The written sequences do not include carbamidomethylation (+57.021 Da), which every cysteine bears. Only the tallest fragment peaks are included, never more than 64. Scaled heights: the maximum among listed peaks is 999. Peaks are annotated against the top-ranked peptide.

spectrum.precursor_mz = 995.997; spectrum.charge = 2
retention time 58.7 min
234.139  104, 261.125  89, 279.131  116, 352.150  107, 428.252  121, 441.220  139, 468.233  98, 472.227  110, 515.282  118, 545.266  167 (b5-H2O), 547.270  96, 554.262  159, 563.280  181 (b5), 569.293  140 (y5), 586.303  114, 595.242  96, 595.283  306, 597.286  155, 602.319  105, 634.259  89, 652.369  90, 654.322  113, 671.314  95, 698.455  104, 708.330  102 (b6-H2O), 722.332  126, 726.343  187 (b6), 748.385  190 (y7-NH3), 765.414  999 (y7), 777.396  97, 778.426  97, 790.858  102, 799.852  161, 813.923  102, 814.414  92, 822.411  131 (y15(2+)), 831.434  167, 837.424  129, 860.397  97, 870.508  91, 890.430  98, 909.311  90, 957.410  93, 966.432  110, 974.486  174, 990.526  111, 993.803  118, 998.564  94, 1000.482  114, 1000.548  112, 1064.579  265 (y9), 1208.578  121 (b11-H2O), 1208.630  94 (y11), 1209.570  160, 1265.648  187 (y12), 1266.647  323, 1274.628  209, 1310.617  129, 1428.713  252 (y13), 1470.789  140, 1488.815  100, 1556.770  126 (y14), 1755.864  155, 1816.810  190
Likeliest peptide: VFTSQYGGSWIPVFSTSK
Posterior probability: 90%
Molecular formula: C94H135N21O27
Calculated mass: 1989.9836 Da
Backbone bonds with an ion: 8 of 17
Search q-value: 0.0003
Observed mass: 1989.979 Da

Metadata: Origin (species): Arabidopsis thaliana. The sample: extract: IgG bead affinity purification, in-gel tryptic digest. For digestion, trypsin was used. Tandem mass spectra were obtained on maXis.